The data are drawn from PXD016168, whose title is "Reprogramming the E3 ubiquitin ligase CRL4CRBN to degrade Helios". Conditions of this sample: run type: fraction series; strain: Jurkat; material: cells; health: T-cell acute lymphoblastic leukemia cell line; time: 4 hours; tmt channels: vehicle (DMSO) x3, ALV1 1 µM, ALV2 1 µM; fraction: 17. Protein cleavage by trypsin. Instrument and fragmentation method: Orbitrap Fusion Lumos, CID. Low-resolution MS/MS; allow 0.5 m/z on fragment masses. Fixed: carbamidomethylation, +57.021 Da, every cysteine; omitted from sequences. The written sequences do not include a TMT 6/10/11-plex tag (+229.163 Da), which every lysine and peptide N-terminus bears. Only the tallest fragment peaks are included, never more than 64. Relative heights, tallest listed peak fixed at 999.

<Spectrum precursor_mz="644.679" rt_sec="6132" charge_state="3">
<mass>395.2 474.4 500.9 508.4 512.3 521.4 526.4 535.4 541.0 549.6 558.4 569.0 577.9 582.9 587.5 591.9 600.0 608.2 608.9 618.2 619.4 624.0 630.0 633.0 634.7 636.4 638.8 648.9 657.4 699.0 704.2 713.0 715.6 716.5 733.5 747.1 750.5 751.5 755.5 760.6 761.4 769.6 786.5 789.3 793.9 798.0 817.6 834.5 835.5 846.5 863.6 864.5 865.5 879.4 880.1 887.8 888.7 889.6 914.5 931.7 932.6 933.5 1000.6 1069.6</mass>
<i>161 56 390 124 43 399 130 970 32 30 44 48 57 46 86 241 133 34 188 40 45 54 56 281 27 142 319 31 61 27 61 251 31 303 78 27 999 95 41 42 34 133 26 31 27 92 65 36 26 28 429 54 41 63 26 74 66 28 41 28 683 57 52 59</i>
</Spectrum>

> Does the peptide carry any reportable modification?
No, there is none to report.

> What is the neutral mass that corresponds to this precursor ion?
Result 1931.015 Da; calc: (m/z − 1.00728) × 3.

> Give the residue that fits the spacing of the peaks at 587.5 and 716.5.
The spacing comes out at 129.0. That corresponds to glutamate (E), residue mass 129.0.

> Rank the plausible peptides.
1) MLLETDHINQIGYR 99%

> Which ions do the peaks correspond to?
[(395.2, "y3 +GYR"), (508.4, "y4 +I"), (636.4, "y5 +Q"), (750.5, "y6 +N"), (863.6, "y7 +I"), (1000.6, "y8 +H"), (500.9, "y8^2+"), (558.4, "y9^2+ +D"), (608.9, "y10^2+ +T"), (786.5, "y13^2+ +LLE"), (474.4, "b2 +ML"), (587.5, "b3 +L"), (716.5, "b4 +E"), (817.6, "b5 +T"), (932.6, "b6 +D"), (1069.6, "b7 +H"), (535.4, "b7^2+"), (591.9, "b8^2+ +I"), (648.9, "b9^2+ +N"), (713.0, "b10^2+ +Q"), (769.6, "b11^2+ +I"), (798.0, "b12^2+ +G"), (619.4, "y5-NH3"), (733.5, "y6-NH3"), (600.0, "y10-H2O^2+"), (914.5, "b6-H2O"), (526.4, "b7-H2O^2+"), (638.8, "precursor-H2O^3+"), (751.5, "y6 M+1"), (864.5, "y7 M+1"), (933.5, "b6 M+1")]

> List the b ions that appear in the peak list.
b2, b3, b4, b5, b6, b7, b8, b9, b10, b11 and b12.

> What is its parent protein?
Mediator of RNA polymerase II transcription subunit 23 (MED23, Q9ULK4), residues 796 to 809.

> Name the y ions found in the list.
y3, y4, y5, y6, y7, y8, y9, y10 and y13.

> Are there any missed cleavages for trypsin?
Missed cleavages: none.